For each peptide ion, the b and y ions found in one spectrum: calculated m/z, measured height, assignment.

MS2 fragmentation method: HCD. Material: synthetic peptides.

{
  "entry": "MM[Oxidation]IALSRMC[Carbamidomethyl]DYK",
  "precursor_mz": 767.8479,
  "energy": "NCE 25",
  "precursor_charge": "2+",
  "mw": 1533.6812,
  "m_z": [147.113, 279.083, 310.176, 392.167, 425.203, 463.204, 576.288, 585.234, 613.263, 628.810, 702.328, 819.422, 872.375, 959.407, 1072.491, 1143.529, 1225.520, 1256.613, 1388.583],
  "intensity": [150, 240, 999, 110, 50, 100, 40, 50, 80, 80, 100, 40, 40, 110, 140, 210, 849, 210, 130],
  "annotation": ["y1", "b2", "y2", "b3", "y3", "b4", "b5", "y4", "b10²⁺", "y10²⁺", "y11²⁺", "b7", "y6", "y7", "y8", "y9", "b10", "y10", "b11"]
}

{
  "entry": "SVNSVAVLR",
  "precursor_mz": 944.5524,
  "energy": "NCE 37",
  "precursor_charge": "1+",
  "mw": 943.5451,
  "m_z": [175.119, 187.108, 288.203, 301.151, 387.271, 388.183, 458.309, 487.251, 557.377, 558.288, 644.409, 657.357, 758.452],
  "intensity": [999, 390, 180, 749, 110, 579, 160, 180, 100, 300, 110, 50, 50],
  "annotation": ["y1", "b2", "y2", "b3", "y3", "b4", "y4", "b5", "y5", "b6", "y6", "b7", "y7"]
}

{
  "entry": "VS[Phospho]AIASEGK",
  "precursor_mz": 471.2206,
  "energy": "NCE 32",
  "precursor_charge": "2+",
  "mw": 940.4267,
  "m_z": [147.113, 204.134, 267.074, 302.669, 333.177, 338.111, 420.209, 491.246, 604.330, 675.367, 842.366],
  "intensity": [70, 420, 70, 60, 200, 20, 509, 999, 320, 220, 100],
  "annotation": ["y1", "y2", "b2", "y6²⁺", "y3", "b3", "y4", "y5", "y6", "y7", "y8"]
}